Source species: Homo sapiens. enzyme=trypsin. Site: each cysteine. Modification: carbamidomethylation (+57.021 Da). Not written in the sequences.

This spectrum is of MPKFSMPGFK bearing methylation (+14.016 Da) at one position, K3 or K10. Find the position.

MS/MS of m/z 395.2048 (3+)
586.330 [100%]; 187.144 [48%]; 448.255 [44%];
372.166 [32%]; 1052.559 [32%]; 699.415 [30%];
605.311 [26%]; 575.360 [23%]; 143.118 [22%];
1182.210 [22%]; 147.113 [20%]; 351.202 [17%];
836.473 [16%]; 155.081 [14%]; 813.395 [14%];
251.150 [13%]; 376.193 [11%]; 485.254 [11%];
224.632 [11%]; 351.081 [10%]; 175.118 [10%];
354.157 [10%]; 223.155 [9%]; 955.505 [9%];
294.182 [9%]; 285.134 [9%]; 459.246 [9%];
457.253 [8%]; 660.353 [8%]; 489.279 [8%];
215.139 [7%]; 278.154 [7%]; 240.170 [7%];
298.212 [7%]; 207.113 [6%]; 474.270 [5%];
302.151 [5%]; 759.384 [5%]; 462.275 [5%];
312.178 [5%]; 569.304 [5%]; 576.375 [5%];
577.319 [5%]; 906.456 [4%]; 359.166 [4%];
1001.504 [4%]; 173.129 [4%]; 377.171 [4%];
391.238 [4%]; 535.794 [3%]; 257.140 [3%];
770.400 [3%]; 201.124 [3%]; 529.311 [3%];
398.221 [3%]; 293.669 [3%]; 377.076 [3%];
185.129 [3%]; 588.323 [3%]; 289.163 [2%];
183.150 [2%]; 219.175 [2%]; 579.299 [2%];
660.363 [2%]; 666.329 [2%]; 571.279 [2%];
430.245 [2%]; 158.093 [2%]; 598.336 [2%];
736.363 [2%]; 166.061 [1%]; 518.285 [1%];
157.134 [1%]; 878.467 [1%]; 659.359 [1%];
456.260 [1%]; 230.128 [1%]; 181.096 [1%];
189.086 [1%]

The modification must be on K3, not on K10, to fit y1 at 147.113, y4 at 448.255 and b5 at 605.311. Result: site K3, MPK[Methyl]FSMPGFK.

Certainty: fairly high, 90%
Assigned peaks:
147.113 y1
224.632 y4 2+
294.182 y2
302.151 int PGF
351.202 y3
430.245 y4-H2O
448.255 y4
474.270 int PK[Methyl]FS
518.285 b4
577.319 a5
579.299 y5
605.311 b5
666.329 y6
813.395 y7
955.505 y8
1052.559 y9